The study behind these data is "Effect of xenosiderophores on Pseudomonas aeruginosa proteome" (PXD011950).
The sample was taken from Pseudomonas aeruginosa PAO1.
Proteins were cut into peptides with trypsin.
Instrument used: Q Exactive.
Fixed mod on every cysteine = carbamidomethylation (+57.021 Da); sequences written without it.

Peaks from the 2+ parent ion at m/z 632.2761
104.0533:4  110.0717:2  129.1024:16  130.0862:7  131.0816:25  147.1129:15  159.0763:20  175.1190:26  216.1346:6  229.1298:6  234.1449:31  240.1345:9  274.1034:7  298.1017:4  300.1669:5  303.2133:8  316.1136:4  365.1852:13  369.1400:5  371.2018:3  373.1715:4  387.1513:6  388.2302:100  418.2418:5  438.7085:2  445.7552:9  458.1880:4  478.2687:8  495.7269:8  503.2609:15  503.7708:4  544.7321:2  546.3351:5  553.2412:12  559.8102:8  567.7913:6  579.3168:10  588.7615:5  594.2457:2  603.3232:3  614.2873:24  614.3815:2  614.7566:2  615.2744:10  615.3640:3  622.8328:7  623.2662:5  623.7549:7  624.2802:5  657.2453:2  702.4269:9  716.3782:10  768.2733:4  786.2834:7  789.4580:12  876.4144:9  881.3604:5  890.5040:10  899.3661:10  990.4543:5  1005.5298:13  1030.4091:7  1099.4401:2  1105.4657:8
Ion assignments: {"104.0533": "immonium M", "110.0717": "immonium H", "129.1024": "y1-H2O", "130.0862": "y1-NH3", "131.0816": "a2", "147.1129": "y1", "159.0763": "b2", "216.1346": "y2-H2O", "234.1449": "y2", "274.1034": "b3", "365.1852": "y3", "438.7085": "y7^2+", "478.2687": "y4", "495.7269": "y8^2+", "544.7321": "y9-NH3^2+", "553.2412": "y9^2+", "579.3168": "y5", "588.7615": "y10^2+", "623.2662": "precursor-H2O^2+", "716.3782": "y6", "768.2733": "b7-H2O", "786.2834": "b7", "876.4144": "y7", "881.3604": "b8-H2O", "899.3661": "b8", "990.4543": "y8", "1030.4091": "b9"}
Top candidate: SADNCHTLMSK
Certainty: 99%
Not ruled out: none in contention
PTMs: only the fixed ones; Calculated mass: 1262.5384 Da; Error: -0.6 ppm; Intensity explained: 41%; Bonds covered: 10 of 10; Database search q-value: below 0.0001; Taxon: Pseudomonas aeruginosa; Observed mass: 1262.538 Da; Residues the ladder does not order: none
Probably mixed in: GSLDTSGVKDRK [z=2] - y2 303.2133, b4 373.1715, y3 418.2418, y4 546.3351, y6 702.4269, y7 789.4580, y8 890.5040, y9 1005.5298